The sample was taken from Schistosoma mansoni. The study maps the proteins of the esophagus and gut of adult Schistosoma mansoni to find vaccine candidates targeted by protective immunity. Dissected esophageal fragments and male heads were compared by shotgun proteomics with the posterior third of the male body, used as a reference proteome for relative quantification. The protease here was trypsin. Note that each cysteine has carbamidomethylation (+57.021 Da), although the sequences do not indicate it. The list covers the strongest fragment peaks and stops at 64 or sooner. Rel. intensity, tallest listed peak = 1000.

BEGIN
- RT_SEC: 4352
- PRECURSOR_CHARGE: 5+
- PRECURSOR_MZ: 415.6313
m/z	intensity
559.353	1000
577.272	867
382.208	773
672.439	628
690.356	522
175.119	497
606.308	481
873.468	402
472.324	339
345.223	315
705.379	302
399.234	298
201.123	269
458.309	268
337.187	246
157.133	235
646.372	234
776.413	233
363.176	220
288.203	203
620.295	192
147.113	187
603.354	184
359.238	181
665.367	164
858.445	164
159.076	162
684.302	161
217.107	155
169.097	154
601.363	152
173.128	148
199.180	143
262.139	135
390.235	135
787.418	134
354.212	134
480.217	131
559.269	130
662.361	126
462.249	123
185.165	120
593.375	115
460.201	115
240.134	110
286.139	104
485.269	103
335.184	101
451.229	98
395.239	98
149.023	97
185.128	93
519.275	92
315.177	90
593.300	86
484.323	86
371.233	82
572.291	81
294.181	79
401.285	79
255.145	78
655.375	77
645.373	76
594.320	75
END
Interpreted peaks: 147.11: y1 | 169.10: b2-NH3 | 262.14: y2 | 363.18: internal-PGAH | 382.21: b4-NH3 | 390.24: y3 | 399.23: b4 | 460.20: internal-SEKD | 462.25: internal-PGAHV | 485.27: y9-NH3++ | 519.28: y4 | 577.27: internal-PGAHVD | 606.31: y5 | 705.38: y6 | 776.41: y7 | 873.47: y8
Peptide: KGVNLPGAHVDLPAVSEKDK
Certainty: 0.90
Formula: C91H152N26O29
Theoretical neutral mass: 2073.1219 Da
Precursor mass error: -0.8 ppm
Explained intensity: 34%
Cleavages seen: 9 of 19
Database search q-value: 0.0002
Protein match: Pyruvate kinase (A0A3Q0KH21)